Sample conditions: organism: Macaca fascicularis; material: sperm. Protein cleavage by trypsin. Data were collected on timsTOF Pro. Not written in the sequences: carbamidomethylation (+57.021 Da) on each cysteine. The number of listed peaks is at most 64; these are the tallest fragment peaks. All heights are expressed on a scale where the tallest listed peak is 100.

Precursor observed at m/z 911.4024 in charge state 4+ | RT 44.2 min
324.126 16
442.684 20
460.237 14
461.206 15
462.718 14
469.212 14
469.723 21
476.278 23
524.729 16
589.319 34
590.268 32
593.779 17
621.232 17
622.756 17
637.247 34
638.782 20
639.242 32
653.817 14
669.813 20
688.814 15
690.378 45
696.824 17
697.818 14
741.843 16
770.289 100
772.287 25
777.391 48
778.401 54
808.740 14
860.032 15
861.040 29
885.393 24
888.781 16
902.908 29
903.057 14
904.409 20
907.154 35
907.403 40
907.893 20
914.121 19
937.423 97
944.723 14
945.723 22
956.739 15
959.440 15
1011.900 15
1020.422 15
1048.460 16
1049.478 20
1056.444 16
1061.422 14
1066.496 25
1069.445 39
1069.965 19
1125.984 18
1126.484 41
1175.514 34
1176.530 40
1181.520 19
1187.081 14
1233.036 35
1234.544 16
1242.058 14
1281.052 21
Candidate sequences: not identified